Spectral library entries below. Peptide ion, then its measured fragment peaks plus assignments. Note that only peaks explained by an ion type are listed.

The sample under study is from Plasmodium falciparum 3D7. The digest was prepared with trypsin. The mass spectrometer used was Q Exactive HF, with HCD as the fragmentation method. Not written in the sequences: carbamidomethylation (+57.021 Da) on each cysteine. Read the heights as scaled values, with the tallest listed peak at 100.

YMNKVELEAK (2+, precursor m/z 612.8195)
"86.0971","15"[immonium L/I]  "101.1079","4"[immonium K]  "102.0556","11"[immonium E]
"104.0534","15"[immonium M]  "129.1025","85"[y1-18]  "130.0867","33"[y1-17]
"136.0760","100"[immonium Y]  "147.1130","45"[y1]  "200.1395","13"[y2-18]
"201.1238","7"[y2-17]  "218.1503","61"[y2]  "229.1180","12"[VE internal]
"243.1468","20"[NK internal]  "246.0914","7"[MN internal]  "267.1166","80"[a2]
"295.1112","17"[b2]  "314.1719","5"[LEA internal]  "329.1815","12"[y3-18]
"347.1932","10"[y3]  "354.1679","5"[ELE-18 internal]  "372.1782","6"[ELE internal]
"409.1533","6"[b3]  "457.2543","4"[y8-17^2]  "460.2776","19"[y4]
"465.7658","5"[y8^2]  "471.2492","12"[VELE internal]  "519.2373","5"[b4-18]
"531.2861","7"[y9^2]  "537.2552","4"[b4]  "571.3107","6"[y5-18]
"589.3209","24"[y5]  "618.3045","5"[b5-18]  "619.2957","5"[b5-17]
"636.3228","9"[b5]  "670.3708","4"[y6-18]  "688.3901","36"[y6]
"765.3578","6"[b6]  "816.4882","15"[y7]  "913.4980","8"[y8-17]
"930.5276","21"[y8]  "1061.5531","6"[y9]
Confidence in the match: confident, 99%

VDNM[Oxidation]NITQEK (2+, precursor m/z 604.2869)
"84.0815","54"[immonium K-17]  "86.0972","33"[immonium L/I]  "87.0561","23"[immonium N]
"88.0403","11"[immonium D]  "101.0717","10"[immonium Q]  "102.0556","9"[immonium E]
"129.1026","64"[y1-18]  "130.0870","30"[y1-17]  "147.1129","46"[y1]
"187.1077","28"[a2]  "215.1031","25"[b2]  "258.1451","28"[y2-18]
"276.1557","28"[y2]  "329.1460","14"[b3]  "375.1692","7"[M[Oxidation]NI internal]
"386.2040","17"[y3-18]  "387.1890","17"[y3-17]  "404.2133","15"[y3]
"476.1816","7"[b4]  "487.2533","10"[y4-18]  "505.2628","100"[y4]
"618.3466","27"[y5]  "732.3885","36"[y6]  "879.4262","7"[y7]
"929.4667","14"[y8-64]  "993.4597","12"[y8]  "1044.4945","9"[y9-64]
"1108.4935","10"[y9]
Confidence in the match: confident, 99%